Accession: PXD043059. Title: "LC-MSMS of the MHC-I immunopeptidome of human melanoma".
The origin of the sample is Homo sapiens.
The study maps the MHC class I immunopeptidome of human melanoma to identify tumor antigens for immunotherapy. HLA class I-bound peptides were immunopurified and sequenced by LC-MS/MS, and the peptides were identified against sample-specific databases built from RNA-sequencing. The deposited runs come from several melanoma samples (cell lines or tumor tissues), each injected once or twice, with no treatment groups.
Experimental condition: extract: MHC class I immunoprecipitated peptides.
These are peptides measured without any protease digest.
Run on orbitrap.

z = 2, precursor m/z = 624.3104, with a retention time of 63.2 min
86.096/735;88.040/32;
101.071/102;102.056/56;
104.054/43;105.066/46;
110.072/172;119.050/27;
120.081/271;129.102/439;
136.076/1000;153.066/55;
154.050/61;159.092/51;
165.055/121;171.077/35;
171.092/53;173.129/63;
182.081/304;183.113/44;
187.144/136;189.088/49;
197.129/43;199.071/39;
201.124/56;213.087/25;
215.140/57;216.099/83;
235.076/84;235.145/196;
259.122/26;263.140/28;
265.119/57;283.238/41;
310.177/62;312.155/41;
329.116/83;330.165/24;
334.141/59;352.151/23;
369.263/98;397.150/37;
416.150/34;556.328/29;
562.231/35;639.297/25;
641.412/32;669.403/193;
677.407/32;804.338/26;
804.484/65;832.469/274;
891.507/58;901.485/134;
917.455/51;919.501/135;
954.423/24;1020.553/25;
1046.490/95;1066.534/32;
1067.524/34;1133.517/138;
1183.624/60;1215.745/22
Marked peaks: 182.081: y(1) +Y; 329.116: y(2) +M[Oxidation]; 416.150: y(3) +S; 216.099: b(2) +SQ; 556.328: b(5) +LRA; 669.403: b(6) +L; 832.469: b(7) +Y; 919.501: b(8) +S; 1066.534: b(9) +M[Oxidation]; 265.119: y(2)-CH4SO; 352.151: y(3)-CH4SO; 199.071: b(2)-NH3; 312.155: b(3)-NH3; 901.485: b(8)-H2O; 641.412: a(6); 891.507: a(8); 235.076: int(SM[Oxidation]); 86.096: Imm-L/I; 101.071: Imm-Q; 104.054: Imm-M; 136.076: Imm-Y
Top hit: SQLRALYSM[Oxidation]Y
Match confidence: secure, 99%
Mods: oxidation on M9 | Elemental formula: C55H86N14O17S | Calculated mass: 1246.6016 Da | Bond coverage: 6 of 9 | From protein: E3 ubiquitin-protein ligase listerin (LTN1, O94822) | Position in protein: 1493-1502 | Taxon: Homo sapiens | Measured neutral mass: 1246.606 Da | Order not fixed by the main ion series: S1-Q2, L3-A5